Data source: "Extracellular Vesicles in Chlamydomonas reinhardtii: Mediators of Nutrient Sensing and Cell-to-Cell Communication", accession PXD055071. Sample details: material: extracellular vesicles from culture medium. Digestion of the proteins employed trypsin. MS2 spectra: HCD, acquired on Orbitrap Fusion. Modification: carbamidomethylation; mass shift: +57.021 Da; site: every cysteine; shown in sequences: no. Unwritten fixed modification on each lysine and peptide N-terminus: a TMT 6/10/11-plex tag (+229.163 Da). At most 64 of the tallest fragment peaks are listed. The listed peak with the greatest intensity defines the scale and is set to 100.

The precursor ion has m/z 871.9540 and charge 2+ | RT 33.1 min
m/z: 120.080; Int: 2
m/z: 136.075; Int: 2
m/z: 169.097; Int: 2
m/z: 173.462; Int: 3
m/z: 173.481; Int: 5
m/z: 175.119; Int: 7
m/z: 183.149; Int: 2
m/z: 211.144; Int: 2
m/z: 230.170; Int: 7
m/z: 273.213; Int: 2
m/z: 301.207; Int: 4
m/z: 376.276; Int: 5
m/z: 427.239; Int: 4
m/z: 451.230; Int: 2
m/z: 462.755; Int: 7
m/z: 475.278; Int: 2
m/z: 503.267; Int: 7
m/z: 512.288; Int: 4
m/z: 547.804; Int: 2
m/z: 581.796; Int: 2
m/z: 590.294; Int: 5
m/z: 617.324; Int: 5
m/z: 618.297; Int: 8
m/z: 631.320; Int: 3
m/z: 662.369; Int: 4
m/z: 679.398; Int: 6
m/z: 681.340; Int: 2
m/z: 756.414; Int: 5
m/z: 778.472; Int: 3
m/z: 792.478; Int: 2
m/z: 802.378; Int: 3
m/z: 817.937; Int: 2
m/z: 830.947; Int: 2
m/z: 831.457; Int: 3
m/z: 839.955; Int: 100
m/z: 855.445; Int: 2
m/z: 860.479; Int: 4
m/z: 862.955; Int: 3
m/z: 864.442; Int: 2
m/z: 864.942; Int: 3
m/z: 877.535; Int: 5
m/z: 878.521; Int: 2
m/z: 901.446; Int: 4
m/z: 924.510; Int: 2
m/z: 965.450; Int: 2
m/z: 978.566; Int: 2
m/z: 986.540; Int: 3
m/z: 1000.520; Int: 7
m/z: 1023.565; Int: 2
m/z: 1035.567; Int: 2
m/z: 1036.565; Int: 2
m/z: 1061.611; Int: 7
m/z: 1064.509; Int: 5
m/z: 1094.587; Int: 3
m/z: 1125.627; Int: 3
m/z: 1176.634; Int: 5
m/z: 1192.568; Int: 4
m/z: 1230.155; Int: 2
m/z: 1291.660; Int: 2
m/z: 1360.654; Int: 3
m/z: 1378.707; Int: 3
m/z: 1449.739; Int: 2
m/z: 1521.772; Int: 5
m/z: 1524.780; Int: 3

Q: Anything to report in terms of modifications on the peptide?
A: Yes (oxidation on M5).

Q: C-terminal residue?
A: R = arginine.

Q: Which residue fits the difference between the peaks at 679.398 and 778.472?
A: Gap of 99.074 observed, consistent with residue mass 99.068 for valine (V).

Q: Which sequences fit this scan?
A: ASDDM(ox)TVVPLFFR
ID confidence: 0.99

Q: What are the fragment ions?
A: 120.080 imm. F, 175.119 y1, 230.170 whole tag, 273.213 a1, 301.207 b1, 475.278 a3, 503.267 b3, 618.297 b4, 662.369 y5-NH3, 679.398 y5, 778.472 y6, 802.378 b6-CH4SO, 839.955 precursor-CH4SO++, 862.955 precursor-H2O++, 877.535 y7, 901.446 b7-CH4SO, 965.450 b7, 978.566 y8, 1000.520 b8-CH4SO, 1064.509 b8, 1125.627 y9, 1378.707 y12-CH4SO

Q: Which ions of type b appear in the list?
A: b1, b3, b4, b7 and b8.

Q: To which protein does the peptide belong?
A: Uncharacterized protein (CHLRE_02g077850v5, A0A2K3E0A7), residues 634 to 646.

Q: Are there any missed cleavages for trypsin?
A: No, none.